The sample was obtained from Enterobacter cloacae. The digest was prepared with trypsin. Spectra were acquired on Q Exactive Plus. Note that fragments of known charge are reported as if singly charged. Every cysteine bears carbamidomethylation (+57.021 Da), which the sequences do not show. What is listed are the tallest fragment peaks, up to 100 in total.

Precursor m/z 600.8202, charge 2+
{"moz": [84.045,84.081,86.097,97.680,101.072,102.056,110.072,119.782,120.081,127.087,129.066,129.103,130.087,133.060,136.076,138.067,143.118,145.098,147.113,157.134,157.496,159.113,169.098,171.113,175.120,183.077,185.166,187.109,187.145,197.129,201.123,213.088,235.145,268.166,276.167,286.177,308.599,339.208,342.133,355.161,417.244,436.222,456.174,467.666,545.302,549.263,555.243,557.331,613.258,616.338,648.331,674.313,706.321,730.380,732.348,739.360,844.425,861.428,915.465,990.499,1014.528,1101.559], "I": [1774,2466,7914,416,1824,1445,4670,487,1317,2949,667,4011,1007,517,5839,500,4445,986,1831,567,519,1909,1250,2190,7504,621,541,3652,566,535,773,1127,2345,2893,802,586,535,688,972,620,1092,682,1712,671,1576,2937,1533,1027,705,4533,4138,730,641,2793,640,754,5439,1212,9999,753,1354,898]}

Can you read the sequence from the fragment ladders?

The precursor ion (m/z 600.8202, charge 2+) has a neutral mass of 1199.626 Da.

y ions in order from the C-terminus, measured from water plus a proton (19.018):
y1 175.120: +156.102 = R
y3 417.244: +242.124 = possibly E + L/I, or K + N (order not shown)
y4 545.302: +128.058 = Q
y5 616.338: +71.036 = A
y6 730.380: +114.042 = N
y7 844.425: +114.045 = N
y8 915.465: +71.040 = A
y9 1014.528: +99.063 = V
y10 1101.559: +87.031 = S
Delta mass, final y ion to intact peptide (MH+): 99.07 = V

b ladder from the N-terminus, baseline proton = 1.007:
b2 187.109: +186.102 = possibly S + V (order not shown)
b3 286.177: +99.068 = V

That gives VSVANNAQ{242.124}R; these steps do not settle the rest.

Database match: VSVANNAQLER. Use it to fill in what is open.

The gap of 242.124 is LE, calculated 242.127.
Calculated mass 1199.626 Da; observed 1199.626 Da.

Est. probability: 99%
Peak identities: y_8 915.47 | L/I immonium 86.10 | y_1 175.12 | y_7 844.43 | y_5 616.34 | internal-VA-28 143.12 | b_2 187.11 | b_3-18 268.17 | y_6 730.38 | internal-VA 171.11 | a_2 159.11 | Q immonium 101.07 | E-18 immonium 84.05 | y_4 545.30 | E immonium 102.06 | y_9 1014.53 | b_2-18 169.10 | y_3 417.24 | y_10 1101.56 | b_4-18 339.21 | b_3 286.18